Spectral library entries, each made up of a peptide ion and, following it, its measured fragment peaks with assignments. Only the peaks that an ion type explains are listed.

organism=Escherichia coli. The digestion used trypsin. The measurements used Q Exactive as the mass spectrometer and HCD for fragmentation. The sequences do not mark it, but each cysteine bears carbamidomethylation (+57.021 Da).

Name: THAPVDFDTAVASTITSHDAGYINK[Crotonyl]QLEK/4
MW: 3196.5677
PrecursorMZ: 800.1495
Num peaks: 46
110.072 25 H immonium
120.081 100 F immonium
129.103 24 y(1)-H2O
130.086 19 y(1)-NH3
136.076 61 Y immonium
143.118 27 int. AV-CO
147.113 38 y(1)
171.113 30 int. AV
239.114 75 b(2)
258.145 26 y(2)-H2O
263.103 34 int. DF
276.155 25 y(2)
310.151 92 b(3)
325.189 15 int. K[Crotonyl]Q
389.238 34 y(3)
442.202 19 b(8)++
483.720 75 b(9)-H2O++
492.724 74 b(9)++
506.276 27 b(5)
517.299 31 y(4)
519.239 84 b(10)-H2O++
528.243 26 b(10)++
574.252 15 int. PVDFD
577.778 17 b(11)++
621.298 74 b(6)
713.420 34 y(5)
742.381 29 y(12)++
768.366 36 b(7)
827.463 76 y(6)
836.426 26 y(14)++
883.395 51 b(8)
892.962 22 y(15)++
940.554 27 y(7)
943.495 19 y(16)++
966.433 54 b(9)-H2O
984.448 31 b(9)
987.003 68 y(17)++
1013.508 15 y(18)-H2O++
1022.524 74 y(18)++
1037.470 30 b(10)-H2O
1055.482 92 b(10)
1072.056 49 y(19)++
1160.631 31 y(9)
1231.674 29 y(10)
1346.704 37 y(11)
1483.745 18 y(12)
Confidence: 0.99

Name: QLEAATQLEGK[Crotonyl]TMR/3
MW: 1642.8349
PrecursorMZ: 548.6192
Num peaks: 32
101.071 31 a(1)
102.055 29 E immonium
175.119 24 y(1)
212.103 11 int. TQ-H2O
214.155 13 a(2)
215.139 11 int. LE-CO
224.140 8 b(2)-H2O
225.123 17 b(2)-NH3
230.114 10 int. TQ
242.150 10 b(2)
243.134 10 int. LE
254.150 9 int. GK[Crotonyl]
306.159 15 y(2)
353.184 10 b(3)-H2O
354.166 21 b(3)-NH3
371.193 8 b(3)
407.207 29 y(3)
424.218 12 b(4)-H2O
425.203 15 b(4)-NH3
442.229 10 b(4)
495.256 10 b(5)-H2O
496.245 7 b(5)-NH3
513.266 14 b(5)
596.305 17 b(6)-H2O
603.327 10 y(4)
614.314 9 b(6)
660.349 100 y(5)
724.366 12 b(7)-H2O
742.371 8 b(7)
771.384 15 y(6)-H2O
789.392 79 y(6)
902.478 38 y(7)
Confidence: 0.99

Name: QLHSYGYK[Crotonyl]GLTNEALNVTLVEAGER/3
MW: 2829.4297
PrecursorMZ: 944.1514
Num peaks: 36
101.071 12 a(1)
110.072 41 H immonium
136.076 34 Y immonium
175.119 29 y(1)
216.098 21 int. TN
228.134 16 int. LN
242.150 9 b(2)
244.093 17 int. NE
254.150 12 int. K[Crotonyl]G
297.119 9 int. NEA-H2O
299.172 9 int. ALN
315.131 15 int. NEA
345.140 13 int. TNE
361.186 14 y(3)
379.208 12 b(3)
432.220 30 y(4)
543.254 9 y(5)-H2O
551.770 11 b(9)++
561.263 32 y(5)
611.290 9 b(5)-H2O
660.331 45 y(6)
771.375 13 b(13)-H2O++
771.867 17 b(13)-NH3++
773.416 33 y(7)
780.381 17 b(13)++
807.380 11 b(14)-NH3++
849.391 13 b(7)
874.463 100 y(8)
973.532 33 y(9)
1028.487 10 b(8)-NH3
1045.513 20 b(8)
1087.574 64 y(10)
1102.529 14 b(9)
1200.661 28 y(11)
1215.617 14 b(10)
1271.699 23 y(12)
Confidence: 0.99

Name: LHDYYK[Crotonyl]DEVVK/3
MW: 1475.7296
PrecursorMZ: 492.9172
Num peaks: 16
110.072 33 H immonium
129.102 30 y(1)-H2O
130.086 22 y(1)-NH3
136.076 100 Y immonium
147.113 37 y(1)
246.181 17 y(2)
251.151 35 b(2)
344.145 17 int. DEV
366.177 15 b(3)
441.198 9 int. K[Crotonyl]DE
474.295 7 y(4)
501.243 5 a(4)
529.241 17 b(4)
589.320 29 y(5)
692.303 11 b(5)
785.441 9 y(6)
Confidence: 0.99

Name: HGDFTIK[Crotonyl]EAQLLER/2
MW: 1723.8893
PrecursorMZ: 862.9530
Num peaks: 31
110.072 100 H immonium
120.081 7 F immonium
167.093 6 a(2)
175.119 26 y(1)
195.088 48 b(2)
215.140 8 int. TI
292.104 17 b(3)-H2O
304.161 5 y(2)
310.115 31 b(3)
397.208 21 int. K[Crotonyl]EA
417.247 7 y(3)
429.187 9 a(4)
457.183 14 b(4)
530.332 6 y(4)
540.220 14 b(5)-H2O
558.230 9 b(5)
643.318 5 a(6)
653.303 8 b(6)-H2O
658.394 5 y(5)
671.316 8 b(6)
729.425 19 y(6)
853.949 16 precursor-H2O++
858.469 21 y(7)
867.442 7 b(7)
996.475 6 b(8)
1054.592 35 y(8)
1167.677 19 y(9)
1268.724 19 y(10)
1415.791 14 y(11)
1530.818 16 y(12)
1587.840 24 y(13)
Confidence: 0.99

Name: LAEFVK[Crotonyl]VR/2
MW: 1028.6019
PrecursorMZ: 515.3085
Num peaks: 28
102.055 9 E immonium
120.081 20 F immonium
157.134 80 a(2)
158.093 3 y(1)-NH3
173.092 9 int. AE-CO
175.119 43 y(1)
185.129 77 b(2)
201.087 15 int. AE
219.150 4 int. FV-CO
247.144 2 int. FV
249.124 9 int. EF-CO
257.162 2 y(2)-NH3
268.202 2 int. VK[Crotonyl]-CO
274.187 24 y(2)
277.118 7 int. EF
285.193 4 y(4)++
286.177 2 a(3)
296.198 12 int. VK[Crotonyl]
314.172 17 b(3)
348.156 7 int. AEF
443.267 4 int. FVK[Crotonyl]
453.280 7 y(3)-NH3
470.308 63 y(3)
569.377 56 y(4)
716.445 85 y(5)
827.477 10 y(6)-H2O
845.489 100 y(6)
916.525 56 y(7)
Confidence: 0.99